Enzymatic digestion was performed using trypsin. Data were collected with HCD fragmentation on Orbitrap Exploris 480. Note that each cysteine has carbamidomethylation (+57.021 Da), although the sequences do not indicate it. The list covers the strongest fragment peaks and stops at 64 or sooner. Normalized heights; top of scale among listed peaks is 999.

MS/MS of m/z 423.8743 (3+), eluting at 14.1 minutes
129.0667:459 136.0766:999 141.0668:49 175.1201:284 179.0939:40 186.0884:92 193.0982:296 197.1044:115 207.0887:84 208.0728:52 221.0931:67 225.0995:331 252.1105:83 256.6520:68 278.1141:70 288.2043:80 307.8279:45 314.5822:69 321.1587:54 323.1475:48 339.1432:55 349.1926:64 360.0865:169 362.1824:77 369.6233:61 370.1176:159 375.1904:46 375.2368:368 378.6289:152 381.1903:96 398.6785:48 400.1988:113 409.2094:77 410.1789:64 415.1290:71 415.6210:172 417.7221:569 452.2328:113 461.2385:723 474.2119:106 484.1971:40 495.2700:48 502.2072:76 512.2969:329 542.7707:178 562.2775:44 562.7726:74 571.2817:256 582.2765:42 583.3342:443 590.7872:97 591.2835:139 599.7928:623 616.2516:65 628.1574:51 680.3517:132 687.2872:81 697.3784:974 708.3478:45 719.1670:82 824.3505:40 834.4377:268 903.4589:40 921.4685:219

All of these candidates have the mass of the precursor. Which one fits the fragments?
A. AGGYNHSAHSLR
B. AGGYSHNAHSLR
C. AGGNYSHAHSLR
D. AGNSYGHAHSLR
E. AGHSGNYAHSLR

Pick B, AGGYSHNAHSLR.

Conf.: 0.99
What each peak is:
mz,ion
129.07,b2
136.08,Imm-Y
175.12,y1
186.09,b3
193.10,int. GY-CO
197.10,int. SH-CO
207.09,int. SH-H2O
221.09,int. GY
225.10,int. SH
252.11,int. HN
256.65,y4^2+
278.11,int. GGY
288.20,y2
323.15,int. HNA
339.14,int. SHN
349.19,y6^2+
362.18,y9^3+
375.24,y3
381.19,y10^3+
400.20,y11^3+
409.21,y7-NH3^2+
410.18,int. SHNA
417.72,y7^2+
452.23,y8-H2O^2+
461.24,y8^2+
495.27,y4-NH3
502.21,int. YSHN
512.30,y4
542.77,y9^2+
562.28,y10-H2O^2+
562.77,y10-NH3^2+
571.28,y10^2+
583.33,y5
590.79,y11-H2O^2+
591.28,y11-NH3^2+
599.79,y11^2+
680.35,y6-NH3
687.29,b7
697.38,y6
834.44,y7
903.46,y8-H2O
921.47,y8